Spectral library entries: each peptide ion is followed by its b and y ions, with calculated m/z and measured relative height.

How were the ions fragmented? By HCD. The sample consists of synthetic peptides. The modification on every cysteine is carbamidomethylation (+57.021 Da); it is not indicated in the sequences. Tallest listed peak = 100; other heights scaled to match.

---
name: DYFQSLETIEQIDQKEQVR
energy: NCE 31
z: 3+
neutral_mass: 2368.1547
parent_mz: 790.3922
mass_to_charge: [175.1190,279.0975,402.2459,426.1660,531.2885,636.8307,659.3835,693.3728,743.8966,787.4421,808.4179,864.9600,902.4690,908.4760,972.5052,1015.5531,1046.0394,1143.6117,1272.6543]
h: [45,59,9,9,23,9,9,9,36,27,55,32,50,100,18,18,36,14,32]
annotation: ["y1","b2","y3","b3","y4","y10++","y5","y11++","y12++","y6","y13++","y14++","y7","y15++","y16++","y8","y17++","y9","y10"]

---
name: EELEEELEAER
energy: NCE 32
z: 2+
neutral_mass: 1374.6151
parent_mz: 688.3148
mass_to_charge: [175.1190,259.0925,304.1616,372.1765,375.1987,501.2191,504.2412,559.2722,617.3253,630.2617,746.3679,759.3043,875.4105,1004.4531,1117.5371,1246.5797]
h: [19,65,9,19,33,7,38,1,51,2,61,1,100,88,53,2]
annotation: ["y1","b2","y2","b3","y3","b4","y4","y9++","y5","b5","y6","b6","y7","y8","y9","y10"]

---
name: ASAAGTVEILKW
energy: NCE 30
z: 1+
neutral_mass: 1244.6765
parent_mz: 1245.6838
mass_to_charge: [159.0764,230.1135,301.1506,333.1921,358.1721,446.2762,459.2198,558.2882,559.3602,687.3308,800.4149]
h: [5,12,32,67,14,21,47,37,16,100,55]
annotation: ["b2","b3","b4","y2","b5","y3","b6","b7","y4","b8","b9"]

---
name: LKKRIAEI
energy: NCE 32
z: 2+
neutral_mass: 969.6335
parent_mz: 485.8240
mass_to_charge: [132.1019,242.1863,261.1445,263.6948,332.1816,355.7554,365.2345,420.2767,429.2820,526.3824,601.3668,639.4664,710.5035,729.4617,839.5461,857.5567]
h: [9,9,2,1,1,5,1,34,62,5,14,3,12,100,19,27]
annotation: ["y1","b2","y2","b4++","y3","b6++","y6++","b7++","y7++","b4","y5","b5","b6","y6","b7","y7"]